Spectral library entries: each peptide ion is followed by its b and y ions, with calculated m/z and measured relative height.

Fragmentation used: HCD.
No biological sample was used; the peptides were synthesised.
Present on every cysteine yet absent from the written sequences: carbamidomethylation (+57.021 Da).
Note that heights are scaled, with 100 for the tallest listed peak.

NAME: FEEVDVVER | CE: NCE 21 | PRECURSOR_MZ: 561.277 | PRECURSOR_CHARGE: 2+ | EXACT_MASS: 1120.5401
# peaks
175.119[4] y1;277.118[89] b2;304.162[7] y2;403.230[15] y3;406.161[35] b3
423.222[3] y7++;487.743[4] y8++;502.298[10] y4;505.229[15] b4;617.325[48] y5
620.256[6] b5;716.394[37] y6;719.325[4] b6;818.393[2] b7;845.436[100] y7
974.479[11] y8
END

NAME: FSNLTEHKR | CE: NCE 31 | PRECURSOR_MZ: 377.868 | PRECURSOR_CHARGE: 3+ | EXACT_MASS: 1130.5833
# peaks
175.119[63] y1;220.640[14] y3++;235.108[11] b2;285.161[3] y4++;303.214[19] y2
335.685[21] y5++;392.227[23] y6++;440.273[32] y3;449.249[21] y7++;492.765[51] y8++
569.315[45] y4;670.363[100] y5;783.447[32] y6
END

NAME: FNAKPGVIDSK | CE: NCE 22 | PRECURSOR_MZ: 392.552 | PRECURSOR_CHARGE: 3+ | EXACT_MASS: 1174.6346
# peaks
147.113[4] y1;175.090[2] y3++;231.632[8] y4++;234.145[61] y2;262.119[22] b2
333.156[3] b3;349.172[13] y3;357.700[2] b7++;358.203[16] y7++;422.250[9] y8++
457.769[36] y9++;462.256[17] y4;471.756[6] b9++;514.790[100] y10++;561.324[1] y5
615.325[1] b6;618.346[4] y6;714.393[5] b7;715.398[54] y7;843.493[1] y8
END

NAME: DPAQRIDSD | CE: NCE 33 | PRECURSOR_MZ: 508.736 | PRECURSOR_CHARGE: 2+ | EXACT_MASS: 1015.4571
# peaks
134.045[20] y1;213.087[49] b2;221.077[42] y2;284.124[26] b3;284.646[6] b5++
336.104[6] y3;341.188[19] b6++;398.701[13] b7++;402.696[3] y7++;412.183[5] b4
442.217[17] b8++;449.188[2] y4;451.222[84] y8++;568.284[12] b5;605.289[34] y5
681.368[26] b6;733.348[69] y6;796.395[16] b7;804.385[100] y7;883.427[3] b8
901.437[5] y8
END

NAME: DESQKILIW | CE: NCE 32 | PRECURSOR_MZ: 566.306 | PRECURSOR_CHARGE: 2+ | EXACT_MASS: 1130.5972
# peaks
205.097[100] y1;245.077[35] b2;318.181[26] y2;332.109[7] b3;351.177[2] b6++
460.167[12] b4;588.262[17] b5;672.444[6] y5;701.346[73] b6;800.503[2] y6
814.430[85] b7;887.535[7] y7;927.515[24] b8
END

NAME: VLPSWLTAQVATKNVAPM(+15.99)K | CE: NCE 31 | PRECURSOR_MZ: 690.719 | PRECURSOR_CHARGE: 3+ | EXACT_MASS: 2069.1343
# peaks
147.113[18] y1;213.160[39] b2;294.148[7] y2;391.201[100] y3;402.226[2] y7++
462.238[29] y4;537.802[2] y10++;561.307[4] y5;583.324[4] b5;601.832[11] y11++
637.350[22] y12++;675.349[22] y6;687.874[64] y13++;744.416[49] y14++;803.444[6] y7
837.456[52] y15++;840.478[11] b16++;880.972[53] y16++;904.492[18] y8;929.498[77] y17++
975.529[28] y9;1074.598[17] y10;1202.656[10] y11;1273.693[8] y12;1374.741[11] y13
END

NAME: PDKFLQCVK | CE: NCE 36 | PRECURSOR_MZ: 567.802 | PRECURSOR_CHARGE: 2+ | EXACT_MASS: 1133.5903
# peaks
147.113[41] y1;213.087[36] b2;246.181[16] y2;341.182[20] b3;406.212[57] y3
445.215[2] b7++;461.763[25] y7++;488.250[30] b4;534.270[33] y4;601.334[7] b5
647.354[76] y5;729.393[7] b6;794.423[100] y6;889.424[9] b7;922.518[38] y7
1037.545[46] y8
END

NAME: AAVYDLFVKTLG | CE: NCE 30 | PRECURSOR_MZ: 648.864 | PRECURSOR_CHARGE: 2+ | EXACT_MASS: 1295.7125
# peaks
143.081[52] b2;189.123[21] y2;242.150[100] b3;290.171[9] y3;405.213[9] b4
418.266[83] y4;504.282[3] b9++;517.334[44] y5;520.240[16] b5;528.292[4] y9++
554.805[3] b10++;577.826[4] y10++;633.324[13] b6;664.403[48] y6;777.487[30] y7
780.393[19] b7;879.461[16] b8;892.514[47] y8;1007.556[4] b9;1055.577[56] y9
1108.604[40] b10;1154.646[10] y10
END